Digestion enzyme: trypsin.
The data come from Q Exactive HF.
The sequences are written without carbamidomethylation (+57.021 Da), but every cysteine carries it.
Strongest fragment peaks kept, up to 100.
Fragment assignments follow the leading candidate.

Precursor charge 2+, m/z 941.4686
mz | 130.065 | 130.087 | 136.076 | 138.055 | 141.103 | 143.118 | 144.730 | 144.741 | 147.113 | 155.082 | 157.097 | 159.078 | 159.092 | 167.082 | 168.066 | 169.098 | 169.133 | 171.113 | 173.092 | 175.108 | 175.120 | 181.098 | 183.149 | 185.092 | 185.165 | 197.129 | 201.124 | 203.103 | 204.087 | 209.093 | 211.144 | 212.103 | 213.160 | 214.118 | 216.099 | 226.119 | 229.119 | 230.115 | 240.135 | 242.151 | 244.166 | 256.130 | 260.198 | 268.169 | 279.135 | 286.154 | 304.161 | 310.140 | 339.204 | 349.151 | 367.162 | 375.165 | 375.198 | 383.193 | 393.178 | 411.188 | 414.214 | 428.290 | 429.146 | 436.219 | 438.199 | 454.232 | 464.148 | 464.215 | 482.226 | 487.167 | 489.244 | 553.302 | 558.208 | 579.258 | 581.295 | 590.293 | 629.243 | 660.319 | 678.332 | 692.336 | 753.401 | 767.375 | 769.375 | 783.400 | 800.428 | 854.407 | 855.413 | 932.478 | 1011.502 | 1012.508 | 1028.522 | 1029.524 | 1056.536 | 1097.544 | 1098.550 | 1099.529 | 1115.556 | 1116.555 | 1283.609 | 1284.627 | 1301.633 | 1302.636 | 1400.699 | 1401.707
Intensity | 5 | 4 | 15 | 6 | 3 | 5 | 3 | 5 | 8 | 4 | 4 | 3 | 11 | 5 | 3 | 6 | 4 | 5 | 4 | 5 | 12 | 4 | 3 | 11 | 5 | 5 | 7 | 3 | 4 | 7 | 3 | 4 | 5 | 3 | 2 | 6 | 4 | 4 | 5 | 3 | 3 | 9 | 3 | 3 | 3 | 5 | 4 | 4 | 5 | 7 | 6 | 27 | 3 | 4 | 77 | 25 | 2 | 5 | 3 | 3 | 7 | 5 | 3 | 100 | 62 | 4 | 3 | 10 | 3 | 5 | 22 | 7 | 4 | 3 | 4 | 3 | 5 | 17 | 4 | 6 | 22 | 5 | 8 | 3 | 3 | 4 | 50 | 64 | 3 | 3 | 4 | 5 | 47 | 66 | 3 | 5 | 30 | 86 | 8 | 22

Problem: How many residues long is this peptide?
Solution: It has 17 residues.

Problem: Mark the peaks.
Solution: 175.120 -> y1+, 304.161 -> y2+, 375.198 -> y3+, 489.244 -> y4+, 590.293 -> y5+, 800.428 -> y7+, 1028.522 -> y9+, 1115.556 -> y10+, 1301.633 -> y11+, 1400.699 -> y12+, 209.093 -> b2+, 310.140 -> b3+, 411.188 -> b4+, 482.226 -> b5+, 581.295 -> b6+, 767.375 -> b7+, 854.407 -> b8+, 286.154 -> y2-H2O+, 783.400 -> y7-NH3+, 1011.502 -> y9-NH3+, 1097.544 -> y10-H2O+, 692.336 -> y12-NH3++, 393.178 -> b4-H2O+, 464.215 -> b5-H2O+, 181.098 -> a2+, 383.193 -> a4+, 454.232 -> a5+, 553.302 -> a6+, 143.118 -> int AV-CO, 155.082 -> int TA-H2O, 157.097 -> int SP-CO, 167.082 -> int SP-H2O, 171.113 -> int AV, 173.092 -> int TA, 175.108 -> int TT-CO, 183.149 -> int PL-CO, 185.092 -> int SP, 203.103 -> int TT, 211.144 -> int PL, 216.099 -> int TN, 159.092 -> immonium W, 1029.524 -> y9+ isotope

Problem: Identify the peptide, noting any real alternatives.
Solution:
  [Gln->pyro-Glu]-QPTTAVWSPMPLTNAER | near certain